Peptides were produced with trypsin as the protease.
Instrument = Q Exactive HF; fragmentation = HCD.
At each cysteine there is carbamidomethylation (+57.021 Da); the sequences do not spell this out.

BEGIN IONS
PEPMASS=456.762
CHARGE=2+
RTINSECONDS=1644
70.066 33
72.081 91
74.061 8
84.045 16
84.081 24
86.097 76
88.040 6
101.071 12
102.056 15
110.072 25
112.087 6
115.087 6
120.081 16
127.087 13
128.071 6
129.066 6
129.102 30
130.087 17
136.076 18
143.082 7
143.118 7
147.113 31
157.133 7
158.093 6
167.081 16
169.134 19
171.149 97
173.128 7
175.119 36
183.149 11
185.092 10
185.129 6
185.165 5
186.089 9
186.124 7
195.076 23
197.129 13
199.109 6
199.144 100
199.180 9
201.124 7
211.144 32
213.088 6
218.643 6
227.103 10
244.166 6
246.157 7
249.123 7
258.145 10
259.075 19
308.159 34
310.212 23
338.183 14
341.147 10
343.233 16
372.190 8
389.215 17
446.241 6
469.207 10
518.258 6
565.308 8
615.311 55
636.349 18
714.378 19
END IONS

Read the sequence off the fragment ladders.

From precursor m/z 456.762 and charge 2+, the neutral mass comes to 911.509 Da.

y series read C-terminus first; origin at water plus a proton (19.018):
y1 147.113: +128.095 = K
y3 389.215: +242.102 = a gap, perhaps N + Q
y4 518.258: +129.043 = E
y5 615.311: +97.053 = P
y6 714.378: +99.067 = V
Step from the last y ion to MH+: 198.14 = tentatively V + V

From these steps alone: {198.14}VPE{242.102}K.

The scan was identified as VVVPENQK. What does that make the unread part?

VV weighs 198.137, for the gap of 198.14.
NQ weighs 242.102, for the gap of 242.102.
Whole peptide: calculated 911.508 Da, measured 911.509.

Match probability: 99%
Assignments:
b(2)	199.144
a(2)	171.149
immonium V	72.081
y(5)	615.311
y(5) 2+	308.159
immonium P	70.066
y(1)	147.113
y(1)-H2O	129.102
immonium K-NH3	84.081
y(6)	714.378
int(VP-CO)	169.134
y(1)-NH3	130.087
y(3)	389.215
immonium E-H2O	84.045
immonium E	102.056
int(VP)	197.129
immonium Q	101.071
int(PE)	227.103
y(2)-NH3	258.145
int(PENQ)	469.207
int(PEN)	341.147
y(3)-NH3	372.190
y(4)	518.258
int(PE-CO)	199.109